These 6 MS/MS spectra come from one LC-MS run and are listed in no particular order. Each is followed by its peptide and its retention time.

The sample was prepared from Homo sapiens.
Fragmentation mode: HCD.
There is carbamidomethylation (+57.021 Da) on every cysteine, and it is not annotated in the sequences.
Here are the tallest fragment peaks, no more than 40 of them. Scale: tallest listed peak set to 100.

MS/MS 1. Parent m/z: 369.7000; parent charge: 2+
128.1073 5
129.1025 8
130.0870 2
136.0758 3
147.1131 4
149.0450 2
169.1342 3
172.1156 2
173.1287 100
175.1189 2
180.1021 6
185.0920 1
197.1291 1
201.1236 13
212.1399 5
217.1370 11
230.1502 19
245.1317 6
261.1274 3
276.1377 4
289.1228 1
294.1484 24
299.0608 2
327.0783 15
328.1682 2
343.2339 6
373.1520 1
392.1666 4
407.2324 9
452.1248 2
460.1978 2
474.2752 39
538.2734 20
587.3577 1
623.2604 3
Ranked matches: {"SLMIM[Oxidation]K": "90%"}
Assignments:
y1-H2O+ 129.10
y1-NH3+ 130.09
y1+ 147.11
a2+ 173.13
b2+ 201.12
internal-LM-CO 217.14
y2-CH4SO+ 230.15
internal-LM 245.13
y4-NH3++ 261.13
y2-H2O+ 276.14
y2+ 294.15
y3-CH4SO+ 343.23
internal-MIM[Oxidation] 392.17
y3+ 407.23
y4-CH4SO+ 474.28
y4+ 538.27
y5-CH4SO+ 587.36
Eluted at 30.9 min

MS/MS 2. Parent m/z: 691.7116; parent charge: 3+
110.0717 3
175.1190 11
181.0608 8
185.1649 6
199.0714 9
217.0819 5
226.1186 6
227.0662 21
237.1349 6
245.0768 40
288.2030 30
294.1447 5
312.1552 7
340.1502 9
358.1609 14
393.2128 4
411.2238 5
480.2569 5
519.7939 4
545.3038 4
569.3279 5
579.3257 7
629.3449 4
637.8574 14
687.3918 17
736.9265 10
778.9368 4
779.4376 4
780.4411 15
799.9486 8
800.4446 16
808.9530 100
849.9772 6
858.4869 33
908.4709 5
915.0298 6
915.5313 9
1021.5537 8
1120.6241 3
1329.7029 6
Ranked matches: {"EDLVGSVVHVLSHRQELR": "99%"}
Assignments:
H immonium 110.07
y1+ 175.12
a2+ 217.08
b2-H2O+ 227.07
internal-VH 237.13
b2+ 245.08
y2+ 288.20
b3-H2O+ 340.15
b3+ 358.16
y6-NH3++ 411.22
y8++ 519.79
y4+ 545.30
y9++ 569.33
y10-NH3++ 629.34
y10++ 637.86
y11++ 687.39
y12++ 736.93
y13++ 780.44
y14-H2O++ 799.95
y14-NH3++ 800.44
y14++ 808.95
y15-NH3++ 849.98
y15++ 858.49
y7-NH3+ 908.47
y16++ 915.03
y16++ isotope 915.53
y8-NH3+ 1021.55
y9-NH3+ 1120.62
Eluted at 62.6 min

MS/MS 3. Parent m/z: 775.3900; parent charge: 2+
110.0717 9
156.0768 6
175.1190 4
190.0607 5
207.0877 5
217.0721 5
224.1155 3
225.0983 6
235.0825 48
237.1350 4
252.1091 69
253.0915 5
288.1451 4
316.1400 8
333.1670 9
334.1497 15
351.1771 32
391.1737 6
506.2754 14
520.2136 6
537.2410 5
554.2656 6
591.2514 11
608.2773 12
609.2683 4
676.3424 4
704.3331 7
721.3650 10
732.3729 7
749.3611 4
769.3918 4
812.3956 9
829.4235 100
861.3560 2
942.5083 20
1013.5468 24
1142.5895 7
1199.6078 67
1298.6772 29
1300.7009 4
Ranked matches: {"NHVGEALPPEMVTR": "99%"}
Assignments:
H immonium 110.07
y1+ 175.12
a2+ 224.12
b2-NH3+ 235.08
internal-HV 237.14
b2+ 252.11
b3-H2O+ 333.17
b3-NH3+ 334.15
b3+ 351.18
b4-NH3+ 391.17
y4+ 506.28
b5-NH3+ 520.21
b5+ 537.24
internal-PPEMV 554.27
b6-NH3+ 591.25
b6+ 608.28
b7-NH3+ 704.33
b7+ 721.37
y6+ 732.37
y7-NH3+ 812.40
y7+ 829.42
y8+ 942.51
y9+ 1013.55
y10+ 1142.59
y11+ 1199.61
y12+ 1298.68
Eluted at 40.2 min

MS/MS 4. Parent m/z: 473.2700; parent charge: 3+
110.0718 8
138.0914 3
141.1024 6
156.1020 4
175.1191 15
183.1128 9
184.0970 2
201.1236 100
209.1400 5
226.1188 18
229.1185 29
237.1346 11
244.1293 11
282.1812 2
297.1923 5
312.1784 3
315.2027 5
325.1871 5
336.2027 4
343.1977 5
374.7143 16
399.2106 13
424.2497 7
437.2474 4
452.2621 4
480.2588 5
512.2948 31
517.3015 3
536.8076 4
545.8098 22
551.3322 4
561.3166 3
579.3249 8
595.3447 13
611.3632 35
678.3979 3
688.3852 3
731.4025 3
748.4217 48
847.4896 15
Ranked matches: {"DLVGSVVHVLSHR": "99%"}
Assignments:
H immonium 110.07
y1+ 175.12
a2+ 201.12
internal-VH-CO 209.14
internal-VGS-H2O 226.12
b2+ 229.12
internal-VH 237.13
internal-VGS 244.13
y2+ 312.18
internal-VVH 336.20
internal-VGSV 343.20
y6++ 374.71
y3+ 399.21
y7++ 424.25
y4+ 512.29
y9++ 517.30
y10-H2O++ 536.81
y10++ 545.81
y11++ 595.34
y5+ 611.36
y6-NH3+ 731.40
y6+ 748.42
y7+ 847.49
Eluted at 55.0 min

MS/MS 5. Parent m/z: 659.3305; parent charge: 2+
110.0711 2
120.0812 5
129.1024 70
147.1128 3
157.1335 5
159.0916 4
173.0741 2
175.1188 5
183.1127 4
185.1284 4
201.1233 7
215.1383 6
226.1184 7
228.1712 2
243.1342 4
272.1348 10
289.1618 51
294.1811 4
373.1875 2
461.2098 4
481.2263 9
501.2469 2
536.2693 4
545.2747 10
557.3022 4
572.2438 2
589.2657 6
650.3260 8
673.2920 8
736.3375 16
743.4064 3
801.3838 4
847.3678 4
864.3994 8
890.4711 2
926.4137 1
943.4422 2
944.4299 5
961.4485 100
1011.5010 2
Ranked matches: {"EVKPQFQGDNR": "99%"}
Assignments:
F immonium 120.08
y1+ 175.12
a2+ 201.12
internal-PQ 226.12
internal-VK 228.17
y2-NH3+ 272.13
y2+ 289.16
internal-PQF 373.19
y4+ 461.21
y8++ 481.23
internal-PQFQ 501.25
y9-H2O++ 536.27
y9++ 545.27
y5-NH3+ 572.24
y5+ 589.27
p-H2O++ 650.33
internal-PQFQGD 673.29
y6+ 736.34
y7-NH3+ 847.37
y7+ 864.40
y8-H2O+ 943.44
y8-NH3+ 944.43
y8+ 961.45
Eluted at 48.4 min

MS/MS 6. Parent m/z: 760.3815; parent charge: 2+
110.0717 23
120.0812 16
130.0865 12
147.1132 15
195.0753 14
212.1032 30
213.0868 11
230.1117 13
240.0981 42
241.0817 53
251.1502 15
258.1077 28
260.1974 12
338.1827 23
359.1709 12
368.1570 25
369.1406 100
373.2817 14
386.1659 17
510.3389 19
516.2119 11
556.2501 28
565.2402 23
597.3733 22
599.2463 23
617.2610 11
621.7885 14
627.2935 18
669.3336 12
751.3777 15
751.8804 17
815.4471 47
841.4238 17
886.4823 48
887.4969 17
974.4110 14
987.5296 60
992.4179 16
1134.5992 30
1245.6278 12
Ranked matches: {"QEQFTASMSHLLK": "99%"}
Assignments:
H immonium 110.07
F immonium 120.08
y1-NH3+ 130.09
y1+ 147.11
a2+ 230.11
b2-H2O+ 240.10
b2-NH3+ 241.08
internal-HL 251.15
b2+ 258.11
y2+ 260.20
internal-SHL 338.18
b3-H2O+ 368.16
b3-NH3+ 369.14
y3+ 373.28
b3+ 386.17
y4+ 510.34
b4-NH3+ 516.21
b10-H2O++ 565.24
y5+ 597.37
b5-NH3+ 617.26
b11-H2O++ 621.79
p-H2O++ 751.38
p-H2O++ isotope 751.88
y7+ 815.45
y8+ 886.48
y9+ 987.53
b9-H2O+ 992.42
y10+ 1134.60
y11-NH3+ 1245.63
Eluted at 47.6 min